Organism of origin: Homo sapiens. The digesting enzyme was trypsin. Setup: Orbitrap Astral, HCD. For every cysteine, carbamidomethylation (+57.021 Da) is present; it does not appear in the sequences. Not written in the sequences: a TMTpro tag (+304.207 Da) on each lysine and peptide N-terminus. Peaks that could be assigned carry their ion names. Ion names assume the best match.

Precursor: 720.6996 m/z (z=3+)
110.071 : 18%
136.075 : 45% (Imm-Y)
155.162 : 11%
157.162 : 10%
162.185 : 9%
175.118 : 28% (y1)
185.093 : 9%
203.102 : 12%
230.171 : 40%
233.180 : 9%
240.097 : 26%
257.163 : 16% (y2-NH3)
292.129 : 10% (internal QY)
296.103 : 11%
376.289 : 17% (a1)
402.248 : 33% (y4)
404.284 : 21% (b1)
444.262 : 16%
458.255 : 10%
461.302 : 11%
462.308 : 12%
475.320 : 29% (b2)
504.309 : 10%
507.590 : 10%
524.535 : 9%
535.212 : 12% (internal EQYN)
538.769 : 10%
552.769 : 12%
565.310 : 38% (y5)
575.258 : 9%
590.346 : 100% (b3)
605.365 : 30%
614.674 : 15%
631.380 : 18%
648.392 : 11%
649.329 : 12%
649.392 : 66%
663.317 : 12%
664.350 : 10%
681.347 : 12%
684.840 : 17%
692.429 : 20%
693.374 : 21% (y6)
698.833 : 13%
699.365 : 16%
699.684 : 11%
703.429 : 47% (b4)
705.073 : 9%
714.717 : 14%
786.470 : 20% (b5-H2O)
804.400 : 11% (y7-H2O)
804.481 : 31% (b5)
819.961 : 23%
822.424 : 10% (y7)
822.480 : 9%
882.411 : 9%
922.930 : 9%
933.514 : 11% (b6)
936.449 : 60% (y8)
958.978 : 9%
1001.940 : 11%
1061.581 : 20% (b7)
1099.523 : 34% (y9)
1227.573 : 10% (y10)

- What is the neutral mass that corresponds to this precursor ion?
  2159.077 Da = 3 × (m/z − 1.00728).

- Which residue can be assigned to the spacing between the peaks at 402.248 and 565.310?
  Delta = 163.062; match: tyrosine (Y) (residue mass 163.063).

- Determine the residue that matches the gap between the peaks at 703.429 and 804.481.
  The separation is 101.052, consistent with threonine (T) at residue mass 101.048.

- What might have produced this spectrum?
  VADLTEQYNEQYGAVR (99%)

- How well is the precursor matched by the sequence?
  From the calculated m/z, 720.7013, an error of -2.3 ppm follows.

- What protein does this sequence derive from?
  RNA-binding protein 4 (RBM4, Q9BWF3), residues 183 to 198.

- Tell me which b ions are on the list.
  b1, b2, b3, b4, b5, b6 and b7.

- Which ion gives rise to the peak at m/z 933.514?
  The peak at m/z 933.514 belongs to b6, i.e. the first 6 residues (VADLTE), charge 1+.